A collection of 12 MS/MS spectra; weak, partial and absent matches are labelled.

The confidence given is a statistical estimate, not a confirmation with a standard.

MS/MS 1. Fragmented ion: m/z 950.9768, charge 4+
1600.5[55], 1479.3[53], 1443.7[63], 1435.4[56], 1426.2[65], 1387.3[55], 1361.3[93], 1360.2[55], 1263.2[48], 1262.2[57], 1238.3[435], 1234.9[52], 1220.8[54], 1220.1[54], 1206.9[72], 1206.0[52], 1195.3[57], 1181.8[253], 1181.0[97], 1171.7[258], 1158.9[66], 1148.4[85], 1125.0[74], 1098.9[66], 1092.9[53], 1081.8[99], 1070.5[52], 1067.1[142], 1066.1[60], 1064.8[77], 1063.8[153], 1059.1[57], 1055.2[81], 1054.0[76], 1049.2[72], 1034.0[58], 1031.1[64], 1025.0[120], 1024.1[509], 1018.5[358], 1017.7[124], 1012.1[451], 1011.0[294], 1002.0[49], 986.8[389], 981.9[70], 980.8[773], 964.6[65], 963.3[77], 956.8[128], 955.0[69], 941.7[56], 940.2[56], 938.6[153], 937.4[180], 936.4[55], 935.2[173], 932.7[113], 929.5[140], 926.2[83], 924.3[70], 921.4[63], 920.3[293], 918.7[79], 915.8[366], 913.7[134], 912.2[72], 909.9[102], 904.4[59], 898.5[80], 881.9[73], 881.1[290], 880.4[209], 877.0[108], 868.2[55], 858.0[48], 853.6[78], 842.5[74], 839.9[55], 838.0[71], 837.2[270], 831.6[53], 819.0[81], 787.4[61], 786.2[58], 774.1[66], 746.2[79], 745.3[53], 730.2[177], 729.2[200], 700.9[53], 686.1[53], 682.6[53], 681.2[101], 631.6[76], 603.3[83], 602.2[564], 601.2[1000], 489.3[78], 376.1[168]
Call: [TMT6plex]-DFPNAGDLSDVEFDSSLSNTSGAESLALQPQK[TMT6plex] isolated at M+3
ID confidence: likely, 75%
Could also be: [TMT6plex]-DFPNAGDLSDVEFDSSLSN[Deamidated]TSGAESLALQPQK[TMT6plex] isolated at M+2 - unlikely, 15%; [TMT6plex]-DFPN[Deamidated]AGDLSDVEFDSSLSNTSGAESLALQPQK[TMT6plex] isolated at M+2 - unlikely, 10%
Observed mass: 3799.878 Da (M+3 peak)
Ion assignments (best match): y1 = 376.1 | y3 = 601.2 | y4 = 729.2 | y14^2+ = 837.2 | y5 = 842.5 | y15^2+ = 880.4 | y16^2+ = 937.4 | b16^2+ = 963.3 | y17^2+ = 980.8 | b17-H2O^2+ = 1011.0 | y18^2+ = 1024.1 | b18^2+ = 1063.8 | y19^2+ = 1081.8

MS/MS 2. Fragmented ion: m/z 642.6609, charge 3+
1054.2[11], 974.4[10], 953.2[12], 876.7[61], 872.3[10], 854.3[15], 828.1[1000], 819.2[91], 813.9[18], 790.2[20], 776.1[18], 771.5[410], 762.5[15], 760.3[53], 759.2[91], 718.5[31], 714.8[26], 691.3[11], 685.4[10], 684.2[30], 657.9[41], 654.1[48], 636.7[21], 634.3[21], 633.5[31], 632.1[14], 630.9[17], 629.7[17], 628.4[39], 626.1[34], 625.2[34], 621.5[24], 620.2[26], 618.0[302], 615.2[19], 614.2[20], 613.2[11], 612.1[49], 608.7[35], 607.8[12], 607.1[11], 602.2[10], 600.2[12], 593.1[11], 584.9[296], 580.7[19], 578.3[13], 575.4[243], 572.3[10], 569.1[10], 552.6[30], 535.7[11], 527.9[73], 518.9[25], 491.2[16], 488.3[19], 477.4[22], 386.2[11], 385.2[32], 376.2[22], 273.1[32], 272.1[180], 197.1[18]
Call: [TMT6plex]-DENSDYTLFNLIPVG
ID confidence: probable, 90%
Modifications: a TMT 6/10/11-plex tag on the N-terminus | Chemical formula: C84[13C]4H133N18[15N]O29 | Share of listed intensity explained: 59% | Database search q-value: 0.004 | Observed mass: 1924.961 Da | Order taken from the database: D1-T7, P13-G15
Ion assignments: y3 = 272.1 | y4 = 385.2 | y4 M+1 = 386.2 | b7^2+ = 527.9 | b8-H2O^2+ = 575.4 | y6 = 612.1 | y6 M+1 = 613.2 | p-H2O^3+ = 636.7 | b10^2+ = 714.8 | y7 = 759.2 | y7 M+1 = 760.3 | b11^2+ = 771.5 | b12-H2O^2+ or b12-NH3^2+ = 819.2 | b12^2+ = 828.1

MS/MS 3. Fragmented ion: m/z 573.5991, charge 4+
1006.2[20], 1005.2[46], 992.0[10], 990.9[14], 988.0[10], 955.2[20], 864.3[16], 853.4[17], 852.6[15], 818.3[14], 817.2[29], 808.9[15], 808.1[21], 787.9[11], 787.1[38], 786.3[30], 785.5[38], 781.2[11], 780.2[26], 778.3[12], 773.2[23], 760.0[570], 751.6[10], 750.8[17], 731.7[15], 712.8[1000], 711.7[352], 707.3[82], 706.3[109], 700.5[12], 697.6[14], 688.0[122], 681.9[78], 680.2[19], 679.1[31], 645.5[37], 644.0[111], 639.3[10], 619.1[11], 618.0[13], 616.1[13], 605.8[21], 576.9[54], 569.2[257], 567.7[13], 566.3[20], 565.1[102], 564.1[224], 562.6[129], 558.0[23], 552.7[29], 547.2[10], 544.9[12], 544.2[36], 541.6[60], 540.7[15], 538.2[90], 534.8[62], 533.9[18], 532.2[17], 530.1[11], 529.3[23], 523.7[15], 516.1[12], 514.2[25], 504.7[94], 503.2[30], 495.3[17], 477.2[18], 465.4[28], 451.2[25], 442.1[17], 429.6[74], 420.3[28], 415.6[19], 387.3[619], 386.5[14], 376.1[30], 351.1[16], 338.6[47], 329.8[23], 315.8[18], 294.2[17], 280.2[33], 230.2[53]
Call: [TMT6plex]-K[TMT6plex]ADGVK[TMT6plex]PQTN[Deamidated]STK[TMT6plex]
ID confidence: probable, 95%
Modifications: a TMT 6/10/11-plex tag on the N-terminus, a TMT 6/10/11-plex tag on K1, a TMT 6/10/11-plex tag on K6, deamidation on N10 and a TMT 6/10/11-plex tag on K13 | Chemical formula: C89[13C]16H179N21[15N]4O30 | Share of listed intensity explained: 33% | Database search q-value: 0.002 | Observed mass: 2290.367 Da | Order taken from the database: K1-A2, G4-V5, P7-Q8, T9-N10, S11-K13
Ion assignments: b2^2+ = 329.8 | b3^2+ = 387.3 | b5^2+ = 465.4 | b8^3+ = 504.7 | y3 = 564.1 | y3 M+1 = 565.1 | b6^2+ = 644.0 | y8^2+ = 681.9 | y10^2+ = 760.0

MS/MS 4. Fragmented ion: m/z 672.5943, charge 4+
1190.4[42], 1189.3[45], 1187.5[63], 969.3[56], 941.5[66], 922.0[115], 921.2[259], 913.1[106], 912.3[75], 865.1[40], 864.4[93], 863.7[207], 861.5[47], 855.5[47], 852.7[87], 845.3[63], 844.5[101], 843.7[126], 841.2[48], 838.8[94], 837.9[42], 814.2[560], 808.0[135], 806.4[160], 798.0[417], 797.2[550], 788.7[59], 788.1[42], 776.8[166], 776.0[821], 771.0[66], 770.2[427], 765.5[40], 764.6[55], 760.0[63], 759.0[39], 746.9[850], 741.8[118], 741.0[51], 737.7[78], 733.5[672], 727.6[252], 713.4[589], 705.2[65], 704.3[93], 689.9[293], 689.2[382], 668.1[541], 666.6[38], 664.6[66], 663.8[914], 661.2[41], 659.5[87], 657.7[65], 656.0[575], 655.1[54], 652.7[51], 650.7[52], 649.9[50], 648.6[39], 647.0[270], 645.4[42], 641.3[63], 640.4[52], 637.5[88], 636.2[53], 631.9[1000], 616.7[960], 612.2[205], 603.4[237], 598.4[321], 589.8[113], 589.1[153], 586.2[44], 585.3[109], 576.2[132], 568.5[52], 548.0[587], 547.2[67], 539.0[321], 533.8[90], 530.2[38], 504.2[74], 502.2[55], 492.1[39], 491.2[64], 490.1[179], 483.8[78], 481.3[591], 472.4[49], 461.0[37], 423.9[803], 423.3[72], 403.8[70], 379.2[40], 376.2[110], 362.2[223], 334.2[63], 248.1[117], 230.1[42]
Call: [TMT6plex]-Q[Ammonia-loss]LHQSC[Carbamidomethyl]QTDDGEDDLK[TMT6plex]K[TMT6plex]
ID confidence: unlikely, 35%
Could also be: [TMT6plex]-QLHQ[Ammonia-loss]SC[Carbamidomethyl]QTDDGEDDLK[TMT6plex]K[TMT6plex] - unlikely, 35%
Observed mass: 2686.348 Da
Ion assignments (best match): y1 = 376.2 | y3^2+ = 423.9 | y4^2+ = 481.3 | b7^2+ = 548.0 | b8-NH3^2+ or b8-H2O^2+ = 589.8 | b8^2+ = 598.4 | y6^2+ = 603.4 | y7^2+ = 631.9 | b9-H2O^2+ = 647.0 | b9^2+ = 656.0 | p-H2O^4+ = 668.1 | y8^2+ = 689.2 | b10-H2O^2+ = 704.3 | b10^2+ = 713.4 | y2 = 733.5 | b11^2+ = 741.8 | y9^2+ = 746.9 | b5 or b12^2+ = 806.4 | y11-H2O^2+ = 852.7 | y11^2+ = 861.5 | b13^2+ = 863.7 | b14^2+ = 921.2 | y12^2+ = 941.5

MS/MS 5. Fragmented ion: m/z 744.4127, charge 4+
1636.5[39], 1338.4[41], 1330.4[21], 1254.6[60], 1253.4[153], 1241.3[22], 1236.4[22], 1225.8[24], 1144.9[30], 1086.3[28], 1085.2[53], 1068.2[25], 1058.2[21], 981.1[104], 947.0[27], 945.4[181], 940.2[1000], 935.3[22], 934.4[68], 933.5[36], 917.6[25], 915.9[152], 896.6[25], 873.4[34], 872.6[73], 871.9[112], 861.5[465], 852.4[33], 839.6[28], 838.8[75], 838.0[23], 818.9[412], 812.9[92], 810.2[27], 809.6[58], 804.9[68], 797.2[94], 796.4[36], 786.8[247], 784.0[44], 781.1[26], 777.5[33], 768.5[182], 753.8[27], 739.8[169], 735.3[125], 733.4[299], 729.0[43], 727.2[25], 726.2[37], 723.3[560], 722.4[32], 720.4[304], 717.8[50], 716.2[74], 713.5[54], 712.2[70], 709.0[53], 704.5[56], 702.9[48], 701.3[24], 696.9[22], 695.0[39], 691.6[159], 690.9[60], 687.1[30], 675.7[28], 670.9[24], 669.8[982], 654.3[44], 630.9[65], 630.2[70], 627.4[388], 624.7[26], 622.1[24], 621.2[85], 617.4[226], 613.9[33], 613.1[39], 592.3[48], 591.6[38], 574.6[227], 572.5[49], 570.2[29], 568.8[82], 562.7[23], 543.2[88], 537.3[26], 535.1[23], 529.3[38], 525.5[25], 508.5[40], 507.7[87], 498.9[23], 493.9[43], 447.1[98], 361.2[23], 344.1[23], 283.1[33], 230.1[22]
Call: [TMT6plex]-MVARPTEAPAPGQTPPAAAASRPGSK[TMT6plex]
ID confidence: confident, 99%
Modifications: a TMT 6/10/11-plex tag on the N-terminus and a TMT 6/10/11-plex tag on K26 | Chemical formula: C123[13C]8H218N36[15N]2O38S | Share of listed intensity explained: 48% | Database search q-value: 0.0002 | Observed mass: 2973.622 Da | Order taken from the database: V2-E7, P9-A10, G12-Q13, S21-R22, P23-K26
Ion assignments: b1 = 361.2 | b7^2+ = 507.7 | b8^2+ = 543.2 | y16-H2O^3+ = 568.8 | y16^3+ = 574.6 | y4 = 617.4 | y11^2+ = 621.2 | b10^2+ = 627.4 | y12^2+ = 669.8 | y20-H2O^3+ = 691.6 | y13^2+ = 720.4 | p-H2O^4+ = 739.8 | b13^2+ = 768.5 | b22^3+ = 786.8 | y15^2+ = 812.9 | b14^2+ = 818.9 | y16^2+ = 861.5 | b16^2+ = 915.9 | y18^2+ = 945.4 | y19^2+ = 981.1 | b20^2+ = 1058.2

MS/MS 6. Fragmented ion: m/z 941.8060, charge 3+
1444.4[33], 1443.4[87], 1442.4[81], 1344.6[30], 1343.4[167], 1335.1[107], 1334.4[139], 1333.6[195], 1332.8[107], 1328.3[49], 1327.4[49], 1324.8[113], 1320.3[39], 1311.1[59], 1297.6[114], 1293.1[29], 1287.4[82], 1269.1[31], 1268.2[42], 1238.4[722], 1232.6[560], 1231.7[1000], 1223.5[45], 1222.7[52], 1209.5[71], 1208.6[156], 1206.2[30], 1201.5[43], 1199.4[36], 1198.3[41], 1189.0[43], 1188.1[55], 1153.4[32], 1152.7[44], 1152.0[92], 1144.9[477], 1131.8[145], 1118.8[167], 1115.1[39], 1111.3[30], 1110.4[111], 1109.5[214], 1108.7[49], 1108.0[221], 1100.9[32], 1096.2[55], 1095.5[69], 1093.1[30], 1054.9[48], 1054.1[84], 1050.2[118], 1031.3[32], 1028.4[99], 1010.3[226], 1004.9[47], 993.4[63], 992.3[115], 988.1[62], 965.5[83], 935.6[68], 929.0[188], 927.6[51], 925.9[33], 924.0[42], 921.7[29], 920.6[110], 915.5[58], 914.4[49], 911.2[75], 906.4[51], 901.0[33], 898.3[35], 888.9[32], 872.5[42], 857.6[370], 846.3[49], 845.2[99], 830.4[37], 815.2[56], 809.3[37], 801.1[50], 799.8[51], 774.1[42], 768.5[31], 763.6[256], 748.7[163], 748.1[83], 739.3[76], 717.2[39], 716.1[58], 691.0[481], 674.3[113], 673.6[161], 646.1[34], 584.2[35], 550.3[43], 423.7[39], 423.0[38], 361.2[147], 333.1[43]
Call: [TMT6plex]-MPEEVVNAVEDRDSQGLYLC[Carbamidomethyl]LR isolated at M+1
ID confidence: confident, 99%
Modifications: a TMT 6/10/11-plex tag on the N-terminus and carbamidomethylation on C20 | Chemical formula: C117[13C]4H197N32[15N]O40S2 | Share of listed intensity explained: 32% | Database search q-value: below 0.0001 | Observed mass: 2822.396 Da (M+1 peak) | Order taken from the database: P2-E3, A8-E10, R12-D13, Q15-L17
Ion assignments: b1 = 361.2 | y11^2+ = 691.0 | y12^2+ = 748.7 | b13^2+ = 857.6 | b14^2+ = 901.0 | b6 = 914.4 | b7 = 1028.4 | b17^2+ = 1050.2 | y18^2+ = 1054.1 | y9 = 1109.5 | y9 M+1 = 1110.4 | y19^2+ = 1118.8 | b18^2+ = 1131.8 | b19^2+ = 1188.1 | y21^2+ = 1231.7 | b20^2+ = 1268.2 | b21^2+ = 1324.8

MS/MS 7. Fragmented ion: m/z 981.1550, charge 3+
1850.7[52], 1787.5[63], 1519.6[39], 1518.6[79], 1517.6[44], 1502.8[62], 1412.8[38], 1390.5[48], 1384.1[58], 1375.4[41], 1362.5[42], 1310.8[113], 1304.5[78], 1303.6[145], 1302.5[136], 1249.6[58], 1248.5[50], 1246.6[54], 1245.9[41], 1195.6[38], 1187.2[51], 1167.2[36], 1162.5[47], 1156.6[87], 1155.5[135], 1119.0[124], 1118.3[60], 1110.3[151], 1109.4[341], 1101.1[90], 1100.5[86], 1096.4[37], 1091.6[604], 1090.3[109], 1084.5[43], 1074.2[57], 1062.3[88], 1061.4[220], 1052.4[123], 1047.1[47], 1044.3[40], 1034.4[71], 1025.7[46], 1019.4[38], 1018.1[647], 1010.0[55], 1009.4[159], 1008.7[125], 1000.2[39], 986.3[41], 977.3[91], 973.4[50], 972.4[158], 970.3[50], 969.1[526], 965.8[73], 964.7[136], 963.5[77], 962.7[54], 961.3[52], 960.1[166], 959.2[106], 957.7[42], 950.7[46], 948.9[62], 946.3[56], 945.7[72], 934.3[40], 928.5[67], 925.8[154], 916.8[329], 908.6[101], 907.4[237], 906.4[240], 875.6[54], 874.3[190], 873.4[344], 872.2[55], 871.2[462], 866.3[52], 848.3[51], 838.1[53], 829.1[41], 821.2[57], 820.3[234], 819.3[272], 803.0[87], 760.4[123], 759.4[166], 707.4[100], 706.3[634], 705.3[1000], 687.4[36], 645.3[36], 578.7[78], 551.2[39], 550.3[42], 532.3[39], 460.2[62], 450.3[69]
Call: [TMT6plex]-GTGSGGLNPN[Deamidated]AFSQSSGTLASNPGTFQR isolated at M+1
ID confidence: likely, 65%
Could also be: [TMT6plex]-GTGSGGLN[Deamidated]PNAFSQSSGTLASNPGTFQR isolated at M+1 - unlikely, 20%; [TMT6plex]-GTGSGGLNPNAFSQ[Deamidated]SSGTLASNPGTFQR isolated at M+1 - unlikely, 5%
Observed mass: 2940.443 Da (M+1 peak)
Ion assignments (best match): y3 = 450.3 | b4 = 532.3 | y6-H2O = 687.4 | y6 = 705.3 | b7 = 759.4 | y7 = 819.3 | b8 = 873.4 | b8 M+1 = 874.3 | y8 = 906.4 | b18-H2O^2+ = 916.8 | b18^2+ = 925.8 | y18^2+ = 928.5 | y9 = 977.3 | b20-H2O^2+ or b20-NH3^2+ = 1009.4 | b20^2+ = 1018.1 | y20^2+ = 1034.4 | b21-H2O^2+ = 1052.4 | b21^2+ = 1061.4 | y21^2+ = 1091.6 | b22-H2O^2+ = 1109.4 | b22^2+ = 1119.0 | b24^2+ = 1195.6 | b12 = 1303.6 | b12 M+1 = 1304.5 | b26-H2O^2+ = 1310.8 | b13 = 1390.5 | b14 = 1518.6 | b14 M+1 = 1519.6 | b18 = 1850.7

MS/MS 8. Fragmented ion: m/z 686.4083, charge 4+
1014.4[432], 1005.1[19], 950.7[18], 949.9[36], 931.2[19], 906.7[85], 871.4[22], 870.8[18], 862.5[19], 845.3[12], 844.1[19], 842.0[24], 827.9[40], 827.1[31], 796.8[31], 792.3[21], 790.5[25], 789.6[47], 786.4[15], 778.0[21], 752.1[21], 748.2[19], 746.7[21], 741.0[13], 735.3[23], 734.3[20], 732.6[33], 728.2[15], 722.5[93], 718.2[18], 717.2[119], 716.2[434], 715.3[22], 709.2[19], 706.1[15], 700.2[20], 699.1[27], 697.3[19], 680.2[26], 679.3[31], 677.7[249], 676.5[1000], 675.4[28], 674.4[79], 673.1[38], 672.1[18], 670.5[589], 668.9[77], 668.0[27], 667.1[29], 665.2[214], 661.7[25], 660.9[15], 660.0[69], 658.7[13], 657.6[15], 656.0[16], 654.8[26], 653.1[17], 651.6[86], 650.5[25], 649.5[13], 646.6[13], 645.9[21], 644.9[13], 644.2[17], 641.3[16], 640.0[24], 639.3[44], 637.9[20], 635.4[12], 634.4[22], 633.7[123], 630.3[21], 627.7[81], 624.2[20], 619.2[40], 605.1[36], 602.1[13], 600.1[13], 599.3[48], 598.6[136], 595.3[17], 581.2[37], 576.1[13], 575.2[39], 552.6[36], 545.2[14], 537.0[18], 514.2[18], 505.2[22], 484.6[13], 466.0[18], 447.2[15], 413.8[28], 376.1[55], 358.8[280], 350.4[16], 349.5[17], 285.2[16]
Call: [TMT6plex]-FPAIGSQAAEQAK[TMT6plex]ASPALVAK[TMT6plex]
ID confidence: probable, 90%
Modifications: a TMT 6/10/11-plex tag on the N-terminus, a TMT 6/10/11-plex tag on K13 and a TMT 6/10/11-plex tag on K21 | Chemical formula: C116[13C]12H211N28[15N]3O34 | Share of listed intensity explained: 12% | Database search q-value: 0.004 | Observed mass: 2741.604 Da | Order taken from the database: F1-G5, S6-Q11, A12-A20
Ion assignments: y1 = 376.1 | b11^2+ = 665.2 | y16^2+ = 1014.4

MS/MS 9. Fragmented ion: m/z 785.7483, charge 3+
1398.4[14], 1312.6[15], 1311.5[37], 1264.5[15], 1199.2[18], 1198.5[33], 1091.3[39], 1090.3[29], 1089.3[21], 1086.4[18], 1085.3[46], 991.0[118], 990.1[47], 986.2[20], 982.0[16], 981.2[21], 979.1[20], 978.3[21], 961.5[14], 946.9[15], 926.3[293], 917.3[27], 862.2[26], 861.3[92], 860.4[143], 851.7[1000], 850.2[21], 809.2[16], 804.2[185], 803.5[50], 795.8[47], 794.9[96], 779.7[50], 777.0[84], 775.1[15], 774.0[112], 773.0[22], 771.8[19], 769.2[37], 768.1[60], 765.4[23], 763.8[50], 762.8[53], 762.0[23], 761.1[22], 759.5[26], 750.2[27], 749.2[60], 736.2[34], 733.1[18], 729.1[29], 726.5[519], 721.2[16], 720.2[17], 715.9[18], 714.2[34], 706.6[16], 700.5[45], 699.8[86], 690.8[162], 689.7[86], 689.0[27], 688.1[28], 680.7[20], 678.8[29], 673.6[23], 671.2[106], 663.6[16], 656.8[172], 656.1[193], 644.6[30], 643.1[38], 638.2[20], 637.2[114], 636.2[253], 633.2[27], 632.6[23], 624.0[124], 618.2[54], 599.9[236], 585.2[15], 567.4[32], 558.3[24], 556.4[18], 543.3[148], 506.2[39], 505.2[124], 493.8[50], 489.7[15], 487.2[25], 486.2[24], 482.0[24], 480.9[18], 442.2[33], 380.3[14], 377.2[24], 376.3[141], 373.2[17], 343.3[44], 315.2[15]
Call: [TMT6plex]-SC[Carbamidomethyl]NGDVTSTILQTIMEK[TMT6plex]
ID confidence: probable, 90%
Modifications: a TMT 6/10/11-plex tag on the N-terminus, carbamidomethylation on C2 and a TMT 6/10/11-plex tag on K17 | Chemical formula: C93[13C]8H173N23[15N]2O34S2 | Share of listed intensity explained: 41% | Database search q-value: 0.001 | Observed mass: 2354.223 Da | Order taken from the database: S1-L11, Q12-T13
Ion assignments: y1 = 376.3 | y1 M+1 = 377.2 | y2-H2O = 487.2 | y2 = 505.2 | y2 M+1 = 506.2 | y3-H2O = 618.2 | b10-H2O^2+ = 624.0 | y3 = 636.2 | y3 M+1 = 637.2 | b11^2+ = 689.7 | y4 = 749.2 | y4 M+1 = 750.2 | b13-H2O^2+ = 794.9 | b13^2+ = 804.2 | b14-H2O^2+ = 851.7 | b14^2+ = 860.4 | b15^2+ = 926.3

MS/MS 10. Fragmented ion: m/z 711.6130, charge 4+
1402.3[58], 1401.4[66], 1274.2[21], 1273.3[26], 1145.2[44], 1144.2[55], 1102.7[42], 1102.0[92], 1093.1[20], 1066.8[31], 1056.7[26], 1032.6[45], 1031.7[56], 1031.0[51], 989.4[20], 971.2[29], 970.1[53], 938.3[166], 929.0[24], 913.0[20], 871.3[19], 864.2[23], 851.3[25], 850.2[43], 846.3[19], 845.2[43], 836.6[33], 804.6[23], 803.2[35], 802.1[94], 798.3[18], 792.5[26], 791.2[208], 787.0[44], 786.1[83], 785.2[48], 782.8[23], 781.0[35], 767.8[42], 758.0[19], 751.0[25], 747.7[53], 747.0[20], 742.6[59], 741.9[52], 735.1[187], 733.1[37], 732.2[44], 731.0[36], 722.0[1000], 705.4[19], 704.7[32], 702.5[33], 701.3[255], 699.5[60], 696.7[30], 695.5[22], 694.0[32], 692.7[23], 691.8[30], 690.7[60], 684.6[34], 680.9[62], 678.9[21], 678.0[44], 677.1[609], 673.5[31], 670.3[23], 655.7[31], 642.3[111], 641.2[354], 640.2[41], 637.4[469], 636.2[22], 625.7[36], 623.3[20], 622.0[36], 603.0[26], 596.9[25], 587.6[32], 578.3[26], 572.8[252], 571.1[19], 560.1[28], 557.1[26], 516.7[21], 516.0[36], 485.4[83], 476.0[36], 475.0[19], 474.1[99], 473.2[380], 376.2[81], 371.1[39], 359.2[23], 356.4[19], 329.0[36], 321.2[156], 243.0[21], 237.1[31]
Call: [TMT6plex]-EPFELGELEQPN[Deamidated]GGFPC[Carbamidomethyl]APAPK[TMT6plex]
ID confidence: probable, 95%
Modifications: a TMT 6/10/11-plex tag on the N-terminus, deamidation on N12, carbamidomethylation on C17 and a TMT 6/10/11-plex tag on K22 | Chemical formula: C123[13C]8H197N27[15N]2O39S | Share of listed intensity explained: 49% | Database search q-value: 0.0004 | Observed mass: 2842.423 Da | Order taken from the database: E1-E4, L5-L8, P11-F15, P16-A18, P19-A20
Ion assignments: y4^2+ = 321.2 | y1 = 376.2 | y2 = 473.2 | y2 M+1 = 474.1 | y7^2+ = 485.4 | b8^2+ = 572.8 | b9^2+ = 637.4 | y4 = 641.2 | y4 M+1 = 642.3 | b10^2+ = 701.3 | y12^2+ = 722.0 | b4 = 732.2 | y13^2+ = 786.1 | y14^2+ = 850.2 | b15^2+ = 938.3 | b18^2+ = 1102.0

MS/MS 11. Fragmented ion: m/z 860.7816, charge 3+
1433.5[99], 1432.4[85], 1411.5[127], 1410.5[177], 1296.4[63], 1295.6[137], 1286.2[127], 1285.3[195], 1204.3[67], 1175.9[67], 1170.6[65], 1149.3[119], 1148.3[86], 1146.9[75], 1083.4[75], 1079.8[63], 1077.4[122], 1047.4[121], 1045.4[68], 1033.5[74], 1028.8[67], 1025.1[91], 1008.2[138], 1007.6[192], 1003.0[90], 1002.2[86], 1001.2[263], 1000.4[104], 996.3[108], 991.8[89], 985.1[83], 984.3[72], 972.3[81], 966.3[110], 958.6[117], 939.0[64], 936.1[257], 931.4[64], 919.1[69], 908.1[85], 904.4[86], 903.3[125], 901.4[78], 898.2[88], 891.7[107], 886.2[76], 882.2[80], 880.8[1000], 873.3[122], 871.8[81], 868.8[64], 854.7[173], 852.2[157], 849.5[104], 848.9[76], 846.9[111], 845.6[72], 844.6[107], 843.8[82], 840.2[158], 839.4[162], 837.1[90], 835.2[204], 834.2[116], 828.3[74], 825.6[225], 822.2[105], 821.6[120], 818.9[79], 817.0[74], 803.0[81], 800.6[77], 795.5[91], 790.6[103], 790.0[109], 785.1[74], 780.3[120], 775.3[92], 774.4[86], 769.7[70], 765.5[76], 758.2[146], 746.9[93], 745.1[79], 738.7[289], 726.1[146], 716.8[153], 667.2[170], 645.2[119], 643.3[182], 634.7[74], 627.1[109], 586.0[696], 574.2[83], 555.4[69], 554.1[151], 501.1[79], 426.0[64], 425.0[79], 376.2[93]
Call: [TMT6plex]-AVGSTLQDFFN[Deamidated]GFDALLEHIR
ID confidence: confident, 98%
Modifications: a TMT 6/10/11-plex tag on the N-terminus and deamidation on N11 | Chemical formula: C115[13C]4H179N28[15N]O35 | Share of listed intensity explained: 25% | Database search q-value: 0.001 | Observed mass: 2579.323 Da | Order taken from the database: A1-T5, G12-F13, D14-A15, I20-R21
Ion assignments: y3 = 425.0 | y4 = 554.1 | y10^2+ = 586.0 | y11^2+ = 643.3 | b5 = 645.2 | y5 = 667.2 | y12^2+ = 716.8 | b6 = 758.2 | y6 = 780.3 | y13^2+ = 790.6 | p-H2O^3+ = 854.7 | b7 = 886.2 | b15-H2O^2+ = 891.7 | y8 = 966.3 | b8-NH3 = 984.3 | b19^2+ = 1146.9 | y10 = 1170.6 | b10 = 1295.6 | b10 M+1 = 1296.4 | b11 = 1410.5 | b11 M+1 = 1411.5

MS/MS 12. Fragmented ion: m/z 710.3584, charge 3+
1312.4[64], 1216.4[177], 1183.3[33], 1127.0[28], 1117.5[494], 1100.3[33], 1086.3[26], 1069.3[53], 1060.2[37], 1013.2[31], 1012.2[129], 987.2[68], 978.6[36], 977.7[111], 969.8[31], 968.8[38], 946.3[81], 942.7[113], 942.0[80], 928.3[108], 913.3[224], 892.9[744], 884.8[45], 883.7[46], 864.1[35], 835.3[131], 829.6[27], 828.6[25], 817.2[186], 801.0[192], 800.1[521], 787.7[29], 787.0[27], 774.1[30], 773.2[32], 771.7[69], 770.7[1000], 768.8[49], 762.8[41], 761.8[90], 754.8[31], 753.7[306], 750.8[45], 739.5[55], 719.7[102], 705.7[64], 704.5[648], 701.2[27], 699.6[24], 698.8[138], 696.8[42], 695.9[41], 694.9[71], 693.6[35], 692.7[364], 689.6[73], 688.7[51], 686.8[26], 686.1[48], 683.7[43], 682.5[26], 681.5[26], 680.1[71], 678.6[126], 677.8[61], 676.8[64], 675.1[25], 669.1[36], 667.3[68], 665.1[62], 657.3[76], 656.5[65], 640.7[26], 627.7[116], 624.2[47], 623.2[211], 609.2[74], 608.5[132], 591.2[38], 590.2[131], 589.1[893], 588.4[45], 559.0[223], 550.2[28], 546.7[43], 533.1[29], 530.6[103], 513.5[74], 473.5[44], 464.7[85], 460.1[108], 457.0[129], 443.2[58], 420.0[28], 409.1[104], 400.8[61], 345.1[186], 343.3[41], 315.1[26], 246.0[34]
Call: [TMT6plex]-IMDPNIVGNEH[Carbamidomethyl]YDVAR
ID confidence: probable, 90%
Modifications: a TMT 6/10/11-plex tag on the N-terminus and carbamidomethylation on H11 | Chemical formula: C89[13C]4H146N25[15N]O29S | Share of listed intensity explained: 58% | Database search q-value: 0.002 | Observed mass: 2128.053 Da | Order taken from the database: I1-D3, P4-I6
Ion assignments: y2 = 246.0 | y3 = 345.1 | y6^2+ = 409.1 | y4 = 460.1 | y8^2+ = 530.6 | y9^2+ = 559.0 | b3 = 589.1 | b3 M+1 = 590.2 | y10^2+ = 608.5 | y5 = 623.2 | y5 M+1 = 624.2 | p-H2O^3+ = 704.5 | b11^2+ = 753.7 | y13-H2O^2+ = 761.8 | y13^2+ = 770.7 | y6 = 817.2 | b12^2+ = 835.3 | b13^2+ = 892.9 | b6 = 913.3 | y7-H2O = 928.3 | b14^2+ = 942.7 | y7 = 946.3 | b15^2+ = 977.7 | y9 = 1117.5 | y10 = 1216.4

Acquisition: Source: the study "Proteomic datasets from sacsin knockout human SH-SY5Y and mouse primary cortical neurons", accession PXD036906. Organism(s): Mus musculus. Enzymatic digestion was performed using trypsin. Fragmentation technique: CID. The fragment scans are low resolution (about ±0.5 m/z).